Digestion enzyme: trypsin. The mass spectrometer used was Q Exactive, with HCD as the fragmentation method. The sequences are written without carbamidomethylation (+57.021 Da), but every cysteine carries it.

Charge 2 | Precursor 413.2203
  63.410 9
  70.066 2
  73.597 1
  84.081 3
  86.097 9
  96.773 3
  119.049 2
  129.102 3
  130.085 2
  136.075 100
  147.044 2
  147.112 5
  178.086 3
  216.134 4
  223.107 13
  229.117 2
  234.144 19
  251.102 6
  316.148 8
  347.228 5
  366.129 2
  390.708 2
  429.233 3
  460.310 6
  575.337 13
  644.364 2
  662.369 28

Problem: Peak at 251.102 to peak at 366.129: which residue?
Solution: The gap amounts to 115.027; the matching residue is aspartate (D) at residue mass 115.027.

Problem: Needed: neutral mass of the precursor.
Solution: Subtract 1.00728 from the m/z and multiply the result by 2: 824.426 Da.

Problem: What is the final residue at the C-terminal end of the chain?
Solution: Residue: lysine (K).

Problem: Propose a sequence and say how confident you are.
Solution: YSDLISK
Assignment confidence: almost certain, 98%
Runners-up: none found

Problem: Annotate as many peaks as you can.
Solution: imm(Y) = 136.075; y6 = 662.369; y2 = 234.144; a2 = 223.107; y5 = 575.337; imm(L/I) = 86.097; internal SDL = 316.148; y4 = 460.310; b2 = 251.102; y3 = 347.228; y1 = 147.112; y2-H2O = 216.134; y1-H2O = 129.102; internal SDLI = 429.233; imm(K-NH3) = 84.081; internal DL = 229.117; b3 = 366.129; y6-H2O = 644.364; y1-NH3 = 130.085

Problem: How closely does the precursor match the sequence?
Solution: Theoretical m/z 413.2213; mass error -2.3 ppm.